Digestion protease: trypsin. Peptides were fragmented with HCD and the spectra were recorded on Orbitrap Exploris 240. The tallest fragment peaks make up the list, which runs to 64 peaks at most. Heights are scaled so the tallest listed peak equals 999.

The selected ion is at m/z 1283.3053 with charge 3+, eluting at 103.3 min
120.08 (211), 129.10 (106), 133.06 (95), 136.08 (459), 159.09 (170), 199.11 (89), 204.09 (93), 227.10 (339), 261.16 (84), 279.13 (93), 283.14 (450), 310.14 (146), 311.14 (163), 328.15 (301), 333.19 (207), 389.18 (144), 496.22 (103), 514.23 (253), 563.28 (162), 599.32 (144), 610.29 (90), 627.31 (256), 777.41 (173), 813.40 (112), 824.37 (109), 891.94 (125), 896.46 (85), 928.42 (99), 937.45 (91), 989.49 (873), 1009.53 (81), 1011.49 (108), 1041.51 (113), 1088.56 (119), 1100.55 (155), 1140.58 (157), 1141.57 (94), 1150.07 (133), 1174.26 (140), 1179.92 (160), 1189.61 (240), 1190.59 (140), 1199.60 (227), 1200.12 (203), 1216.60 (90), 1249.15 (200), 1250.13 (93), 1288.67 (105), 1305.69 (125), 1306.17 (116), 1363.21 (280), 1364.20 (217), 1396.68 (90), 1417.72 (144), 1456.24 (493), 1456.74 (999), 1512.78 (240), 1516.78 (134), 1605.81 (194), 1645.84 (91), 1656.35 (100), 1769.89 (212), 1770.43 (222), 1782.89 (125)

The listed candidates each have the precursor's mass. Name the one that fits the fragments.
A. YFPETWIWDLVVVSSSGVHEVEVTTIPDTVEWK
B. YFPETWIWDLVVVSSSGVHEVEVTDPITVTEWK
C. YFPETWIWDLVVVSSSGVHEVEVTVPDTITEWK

Option C. Matching b and y ions: 22 for A, 23 for B and 25 for C.

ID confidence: very strong, 99%
Assigned peaks:
* 120.08 = F immonium
* 129.10 = y1-H2O
* 136.08 = Y immonium
* 159.09 = W immonium
* 199.11 = internal PE-CO
* 227.10 = internal PE
* 283.14 = a2
* 310.14 = internal PET-H2O
* 311.14 = b2
* 328.15 = internal PET
* 333.19 = y2
* 514.23 = internal PETW
* 563.28 = y4
* 627.31 = internal PETWI
* 777.41 = y6
* 824.37 = b6
* 891.94 = y15^2+
* 937.45 = b7
* 989.49 = y8
* 1088.56 = y9
* 1100.55 = y20^2+
* 1141.57 = y21-NH3^2+
* 1150.07 = y21^2+
* 1189.61 = y10
* 1190.59 = y22-H2O^2+
* 1199.60 = y22^2+
* 1249.15 = y23^2+
* 1288.67 = y11
* 1305.69 = y24^2+
* 1363.21 = y25^2+
* 1417.72 = y12
* 1456.24 = y26^2+
* 1456.74 = y26^2+ isotope
* 1512.78 = y27^2+
* 1516.78 = y13
* 1605.81 = y28^2+
* 1645.84 = y14
* 1656.35 = y29^2+
* 1782.89 = y15